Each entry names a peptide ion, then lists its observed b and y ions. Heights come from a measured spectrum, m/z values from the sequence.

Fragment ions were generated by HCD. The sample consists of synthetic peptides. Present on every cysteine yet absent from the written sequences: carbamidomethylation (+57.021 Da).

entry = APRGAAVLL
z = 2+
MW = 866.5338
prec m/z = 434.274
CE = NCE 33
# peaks
736.446/2200 (b8)
623.362/10000 (b7)
524.294/3501 (b6)
453.257/300 (b5)
325.198/200 (b3)
245.186/1500 (y2)
132.102/2300 (y1)

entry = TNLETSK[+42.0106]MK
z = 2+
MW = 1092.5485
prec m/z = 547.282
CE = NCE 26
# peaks
992.508/600 (y8)
878.465/9902 (y7)
765.381/9399 (y6)
636.339/9902 (y5)
535.291/2200 (y4)
496.758/100 (y8(2+))
458.225/700 (b4)
448.259/600 (y3)
439.736/800 (y7(2+))
329.182/2100 (b3)
278.153/700 (y2)
216.098/10000 (b2)
147.113/1100 (y1)

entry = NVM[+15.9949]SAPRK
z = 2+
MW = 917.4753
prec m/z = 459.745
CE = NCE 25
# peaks
804.440/100 (y7)
772.377/100 (b7)
705.371/10000 (y6)
558.336/5400 (y5)
519.223/200 (b5)
471.304/1200 (y4)
448.186/400 (b4)
402.723/3201 (y7(2+))
400.267/1899 (y3)
386.692/100 (b7(2+))
361.154/1899 (b3)
353.189/4299 (y6(2+))
303.214/100 (y2)
214.119/3899 (b2)
147.113/1700 (y1)

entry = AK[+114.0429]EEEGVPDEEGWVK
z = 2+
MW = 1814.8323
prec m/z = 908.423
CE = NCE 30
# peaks
1502.665/1801 (y13)
1384.586/100 (b12)
1373.622/1200 (y12)
1244.579/1200 (y11)
1115.537/2500 (y10)
1058.515/600 (y9)
959.447/10000 (y8)
872.905/300 (y14(2+))
862.394/200 (y7)
857.400/2300 (b7)
758.332/400 (b6)
747.367/1000 (y6)
701.310/700 (b5)
618.325/700 (y5)
572.267/500 (b4)
489.282/1300 (y4)
443.225/1400 (b3)
432.261/300 (y3)
314.182/1500 (b2)
246.181/600 (y2)
147.113/500 (y1)

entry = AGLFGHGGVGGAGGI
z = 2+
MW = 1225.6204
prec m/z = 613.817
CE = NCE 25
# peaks
1155.591/100 (y14)
1098.569/200 (y13)
1095.533/6001 (b14)
1038.512/5601 (b13)
985.485/2700 (y12)
981.490/10000 (b12)
910.453/3899 (b11)
853.432/2500 (b10)
838.417/3000 (y11)
796.410/6099 (b9)
781.395/400 (y10)
697.342/1200 (b8)
644.336/600 (y9)
640.320/500 (b7)
587.315/300 (y8)
583.299/1300 (b6)
578.299/500 (y14(2+))
549.788/1200 (y13(2+))
548.270/6001 (b14(2+))
530.293/500 (y7)
519.759/5200 (b13(2+))
493.246/1500 (y12(2+))
491.249/2800 (b12(2+))
455.730/1899 (b11(2+))
446.240/500 (b5)
431.225/4299 (y6)
427.219/200 (b10(2+))
389.218/600 (b4)
374.203/1899 (y5)
317.182/2100 (y4)
246.145/8599 (y3)
242.150/2500 (b3)
189.123/7998 (y2)
132.102/7002 (y1)
129.066/300 (b2)

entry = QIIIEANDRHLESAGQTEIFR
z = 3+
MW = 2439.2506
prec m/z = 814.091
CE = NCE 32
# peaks
1387.696/700 (y12)
1250.638/700 (y11)
1156.603/500 (y20(2+))
1137.553/1500 (y10)
1100.061/10000 (y19(2+))
1043.519/8799 (y18(2+))
1008.511/2200 (y9)
986.977/6802 (y17(2+))
922.456/4199 (y16(2+))
921.479/600 (y8)
886.937/1200 (y15(2+))
850.442/1300 (y7)
829.916/200 (y14(2+))
793.420/400 (y6)
772.402/3000 (y13(2+))
694.352/200 (y12(2+))
665.362/400 (y5)
564.314/300 (y4)
461.243/100 (y8(2+))
435.271/600 (y3)
355.234/800 (b3)
322.187/200 (y2)
242.150/2300 (b2)
175.119/1000 (y1)